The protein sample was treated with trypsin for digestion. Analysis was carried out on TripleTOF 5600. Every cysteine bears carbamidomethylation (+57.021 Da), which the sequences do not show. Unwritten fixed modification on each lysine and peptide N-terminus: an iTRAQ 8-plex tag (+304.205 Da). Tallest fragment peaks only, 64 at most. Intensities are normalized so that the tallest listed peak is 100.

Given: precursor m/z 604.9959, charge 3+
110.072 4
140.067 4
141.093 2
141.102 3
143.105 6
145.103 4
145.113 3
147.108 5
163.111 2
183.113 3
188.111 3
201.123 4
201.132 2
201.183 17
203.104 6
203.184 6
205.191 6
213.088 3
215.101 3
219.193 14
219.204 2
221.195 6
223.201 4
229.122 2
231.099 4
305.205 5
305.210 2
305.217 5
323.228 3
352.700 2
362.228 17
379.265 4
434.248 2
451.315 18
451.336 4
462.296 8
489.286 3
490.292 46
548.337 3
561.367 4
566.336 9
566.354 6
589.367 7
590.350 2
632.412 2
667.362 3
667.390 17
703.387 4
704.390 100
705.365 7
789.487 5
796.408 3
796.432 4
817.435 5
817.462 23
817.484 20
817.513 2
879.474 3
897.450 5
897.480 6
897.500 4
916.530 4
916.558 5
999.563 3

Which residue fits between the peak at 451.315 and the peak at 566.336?
Spacing 115.021 -> aspartate (D), residue mass 115.027.

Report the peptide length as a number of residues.
Its length is 11 residues.

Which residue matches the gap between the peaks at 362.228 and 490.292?
Gap of 128.064 observed, consistent with residue mass 128.059 for glutamine (Q).

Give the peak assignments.
451.32,y1
566.34,y2
667.39,y3
796.43,y4
897.48,y5
362.23,b1
490.29,b2
589.37,b3
704.39,b4
817.46,b5
916.53,b6
548.34,y2-18
879.47,y5-18
999.56,b7-18
462.30,a2
561.37,a3
183.11,int(VT-18)
201.12,int(VT)
215.10,int(VD)
305.21,cleaved tag

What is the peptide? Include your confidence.
GQVDLVTETDK
Conf.: 0.99

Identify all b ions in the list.
b1, b2, b3, b4, b5 and b6.

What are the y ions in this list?
y1, y2, y3, y4 and y5.

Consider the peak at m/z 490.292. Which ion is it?
m/z 490.292 represents b2, namely the first 2 residues (GQ), charge 1+.